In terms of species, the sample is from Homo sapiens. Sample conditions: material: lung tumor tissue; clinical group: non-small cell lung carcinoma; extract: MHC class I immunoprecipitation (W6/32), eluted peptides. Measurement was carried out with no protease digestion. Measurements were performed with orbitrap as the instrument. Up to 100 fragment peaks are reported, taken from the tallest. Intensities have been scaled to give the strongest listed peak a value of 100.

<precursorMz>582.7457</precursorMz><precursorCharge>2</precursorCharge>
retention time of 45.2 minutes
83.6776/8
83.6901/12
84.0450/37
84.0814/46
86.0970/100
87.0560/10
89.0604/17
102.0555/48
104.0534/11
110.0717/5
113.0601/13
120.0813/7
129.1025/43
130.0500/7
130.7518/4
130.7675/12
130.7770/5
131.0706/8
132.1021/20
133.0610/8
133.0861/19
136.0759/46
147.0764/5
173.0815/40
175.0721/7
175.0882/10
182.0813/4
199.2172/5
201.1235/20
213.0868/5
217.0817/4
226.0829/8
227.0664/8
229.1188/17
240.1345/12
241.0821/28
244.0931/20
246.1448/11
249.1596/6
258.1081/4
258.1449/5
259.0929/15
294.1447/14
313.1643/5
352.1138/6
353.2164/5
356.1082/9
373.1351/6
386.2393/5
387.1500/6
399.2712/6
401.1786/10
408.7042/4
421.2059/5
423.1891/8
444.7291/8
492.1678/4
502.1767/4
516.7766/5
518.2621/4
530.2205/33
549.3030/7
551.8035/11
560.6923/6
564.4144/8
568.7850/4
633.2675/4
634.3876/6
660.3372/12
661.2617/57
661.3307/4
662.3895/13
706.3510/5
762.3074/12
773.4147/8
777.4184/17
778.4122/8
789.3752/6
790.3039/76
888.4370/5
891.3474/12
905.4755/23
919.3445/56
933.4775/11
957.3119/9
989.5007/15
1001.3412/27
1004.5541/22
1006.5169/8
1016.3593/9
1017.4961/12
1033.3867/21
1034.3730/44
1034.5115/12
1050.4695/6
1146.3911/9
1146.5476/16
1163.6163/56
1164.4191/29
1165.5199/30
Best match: REDEMEENL, probability 99%
Molecular formula: C45H73N13O21S | Monoisotopic mass: 1163.4765 Da | Mass error: +0.3 ppm | Share of listed intensity explained: 35% | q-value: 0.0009 | Protein: Synaptosomal-associated protein 23 (SNAP23, O00161) | Position in protein: 148-156 | Neutral mass: 1163.477 Da
Assignments: 84.0450 = immonium E-H2O | 86.0970 = immonium L/I | 87.0560 = immonium N | 102.0555 = immonium E | 104.0534 = immonium M | 132.1021 = y1+ | 229.1188 = y2-NH3+ | 246.1448 = y2+ | 373.1351 = EEN internal | 401.1786 = b3+ | 530.2205 = b4+ | 633.2675 = a5+ | 661.2617 = b5+ | 762.3074 = a6+ | 790.3039 = b6+ | 891.3474 = a7+ | 919.3445 = b7+ | 1016.3593 = b8-NH3+ | 1033.3867 = b8+